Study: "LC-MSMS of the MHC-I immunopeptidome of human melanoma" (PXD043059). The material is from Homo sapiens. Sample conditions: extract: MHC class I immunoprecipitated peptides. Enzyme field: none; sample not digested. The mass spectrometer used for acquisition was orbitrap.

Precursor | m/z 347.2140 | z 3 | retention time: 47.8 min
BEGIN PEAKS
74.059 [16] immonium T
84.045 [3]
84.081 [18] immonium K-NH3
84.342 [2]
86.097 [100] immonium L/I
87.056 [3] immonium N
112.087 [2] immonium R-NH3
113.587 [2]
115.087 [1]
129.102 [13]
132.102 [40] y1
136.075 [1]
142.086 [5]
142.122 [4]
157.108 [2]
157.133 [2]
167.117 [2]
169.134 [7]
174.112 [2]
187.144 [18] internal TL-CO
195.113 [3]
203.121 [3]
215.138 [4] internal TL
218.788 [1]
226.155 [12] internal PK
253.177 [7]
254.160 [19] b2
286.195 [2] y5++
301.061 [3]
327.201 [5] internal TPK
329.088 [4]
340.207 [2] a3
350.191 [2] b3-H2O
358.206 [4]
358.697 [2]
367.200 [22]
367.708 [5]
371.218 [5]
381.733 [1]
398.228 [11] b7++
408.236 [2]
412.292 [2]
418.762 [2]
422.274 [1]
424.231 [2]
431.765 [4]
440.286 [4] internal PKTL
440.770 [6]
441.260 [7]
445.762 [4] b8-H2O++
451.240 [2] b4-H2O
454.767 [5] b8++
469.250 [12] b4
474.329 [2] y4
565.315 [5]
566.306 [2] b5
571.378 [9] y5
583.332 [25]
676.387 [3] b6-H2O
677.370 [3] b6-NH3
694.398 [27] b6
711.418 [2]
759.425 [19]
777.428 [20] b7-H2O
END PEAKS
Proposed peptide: RPNTPKTLL (confidence 99%)
Mods: none
Backbone bonds with an ion: 6 of 8